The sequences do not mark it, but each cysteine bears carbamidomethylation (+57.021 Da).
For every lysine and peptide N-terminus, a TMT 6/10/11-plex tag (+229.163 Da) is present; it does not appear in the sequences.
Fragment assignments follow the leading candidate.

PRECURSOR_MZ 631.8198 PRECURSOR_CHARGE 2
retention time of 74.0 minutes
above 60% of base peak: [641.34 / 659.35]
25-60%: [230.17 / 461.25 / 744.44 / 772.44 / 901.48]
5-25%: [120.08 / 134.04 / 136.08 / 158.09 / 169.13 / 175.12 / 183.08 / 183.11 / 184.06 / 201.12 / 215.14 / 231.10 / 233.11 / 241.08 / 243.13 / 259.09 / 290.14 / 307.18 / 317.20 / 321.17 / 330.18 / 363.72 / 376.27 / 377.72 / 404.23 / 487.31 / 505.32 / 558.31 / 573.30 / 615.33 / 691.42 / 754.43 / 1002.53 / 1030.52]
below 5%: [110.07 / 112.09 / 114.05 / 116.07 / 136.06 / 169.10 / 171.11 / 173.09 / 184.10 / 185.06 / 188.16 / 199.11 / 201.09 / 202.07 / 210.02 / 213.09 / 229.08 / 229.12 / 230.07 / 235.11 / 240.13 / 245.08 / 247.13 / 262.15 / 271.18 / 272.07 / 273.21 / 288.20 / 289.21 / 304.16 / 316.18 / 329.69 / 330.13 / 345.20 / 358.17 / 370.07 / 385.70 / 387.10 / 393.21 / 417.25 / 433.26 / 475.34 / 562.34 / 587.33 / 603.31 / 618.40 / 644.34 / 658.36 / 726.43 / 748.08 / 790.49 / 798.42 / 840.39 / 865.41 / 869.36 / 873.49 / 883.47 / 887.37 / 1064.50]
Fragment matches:
  134.04 y1
  233.11 y2
  317.20 b1
  404.23 b2
  461.25 b3
  558.31 b4
  659.35 b5
  772.44 b6
  901.48 b7
  1030.52 b8
  641.34 b5-H2O
  754.43 b6-H2O
  883.47 b7-H2O
  289.21 a1
  433.26 a3
  744.44 a6
  873.49 a7
  1002.53 a8
  230.17 whole tag
Assignment: SSGPTIEEVD (99%)
Chemical formula: C50[13C]4H88N11[15N]O22
Theoretical neutral mass: 1261.6241 Da
Error: +0.8 ppm
Share of listed intensity explained: 47%
Cleavages seen: 9 of 9
Protein match: Heat shock cognate 71 kDa protein (HSPA8, P11142)
Location: 637-646
Taxon: Homo sapiens
Measured neutral mass: 1261.625 Da

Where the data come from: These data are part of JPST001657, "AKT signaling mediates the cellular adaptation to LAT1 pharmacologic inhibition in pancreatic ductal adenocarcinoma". Organism(s): Homo sapiens. Experimental condition: strain: MIA PaCa-2; material: cells. enzyme=trypsin. Analysis was carried out on Q Exactive.